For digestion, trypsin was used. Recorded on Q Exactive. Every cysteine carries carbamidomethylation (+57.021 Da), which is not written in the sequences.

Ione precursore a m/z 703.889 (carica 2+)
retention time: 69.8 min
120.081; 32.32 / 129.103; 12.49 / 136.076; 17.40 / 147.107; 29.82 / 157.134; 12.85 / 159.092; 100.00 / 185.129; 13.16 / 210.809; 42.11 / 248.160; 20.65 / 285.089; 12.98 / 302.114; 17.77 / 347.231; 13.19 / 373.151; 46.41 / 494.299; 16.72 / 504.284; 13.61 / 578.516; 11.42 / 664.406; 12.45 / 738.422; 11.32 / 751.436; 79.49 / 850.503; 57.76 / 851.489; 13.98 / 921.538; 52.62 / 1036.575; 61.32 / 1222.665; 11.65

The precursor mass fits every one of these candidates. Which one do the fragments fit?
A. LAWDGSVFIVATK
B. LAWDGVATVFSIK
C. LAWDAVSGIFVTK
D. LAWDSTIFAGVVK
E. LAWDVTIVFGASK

Option C. Looking at matched b and y ions, we get 5 for A, 6 for B, 10 for C, 4 for D and 4 for E.

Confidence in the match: 0.99
Fragment assignments: 159.092 is W immonium, 751.436 is y7+, 1036.575 is y10+, 850.503 is y8+, 921.538 is y9+, 373.151 is internal-AWD, 120.081 is F immonium, 248.160 is y2+, 302.114 is internal-WD, 494.299 is y4+, 347.231 is y3+, 185.129 is b2+, 157.134 is a2+, 129.103 is y1-H2O+, 664.406 is y6+, 1222.665 is y11+